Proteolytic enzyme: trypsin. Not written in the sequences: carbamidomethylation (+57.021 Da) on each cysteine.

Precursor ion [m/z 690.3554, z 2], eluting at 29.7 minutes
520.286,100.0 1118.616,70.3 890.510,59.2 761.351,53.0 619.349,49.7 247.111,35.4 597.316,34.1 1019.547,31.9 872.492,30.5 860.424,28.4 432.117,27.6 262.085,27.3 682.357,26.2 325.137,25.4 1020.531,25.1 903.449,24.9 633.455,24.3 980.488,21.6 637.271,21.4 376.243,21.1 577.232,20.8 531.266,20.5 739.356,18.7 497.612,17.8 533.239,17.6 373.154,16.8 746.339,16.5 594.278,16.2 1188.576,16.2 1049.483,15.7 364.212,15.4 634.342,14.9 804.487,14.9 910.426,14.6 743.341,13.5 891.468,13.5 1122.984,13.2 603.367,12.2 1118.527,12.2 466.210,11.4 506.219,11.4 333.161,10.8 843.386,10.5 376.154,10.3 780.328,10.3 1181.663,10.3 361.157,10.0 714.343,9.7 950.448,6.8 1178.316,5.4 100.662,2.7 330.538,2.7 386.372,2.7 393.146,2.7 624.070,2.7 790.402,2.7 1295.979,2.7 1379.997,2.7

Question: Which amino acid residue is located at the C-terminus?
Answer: Arginine, written R.

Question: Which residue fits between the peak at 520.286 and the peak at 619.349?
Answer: gap=99.063; residue=valine (V); residue mass=99.068

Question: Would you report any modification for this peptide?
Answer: Modified: yes (oxidation on M2).

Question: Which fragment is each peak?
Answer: 520.286 = y4 | 619.349 = y5 +V | 890.510 = y8 +SLA | 1019.547 = y9 +E | 1118.616 = y10 +V | 262.085 = b2 +NM[Oxidation] | 361.157 = b3 +V | 577.232 = b5 +ES | 761.351 = b7 +LA | 860.424 = b8 +V | 872.492 = y8-H2O | 743.341 = b7-H2O | 843.386 = b8-NH3 | 1188.576 = b11-NH3 | 333.161 = a3 | 247.111 = internal-M[Oxidation]V | 376.154 = internal-M[Oxidation]VE

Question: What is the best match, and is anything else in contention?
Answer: NM[Oxidation]VESLAVPTFR (99%)

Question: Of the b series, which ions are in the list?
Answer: b2, b3, b5, b7 and b8.

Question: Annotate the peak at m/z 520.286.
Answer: m/z: 520.286 | Ion: y4 | Description: the last 4 residues (PTFR), charge 1+

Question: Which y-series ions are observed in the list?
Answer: y4, y5, y8, y9 and y10.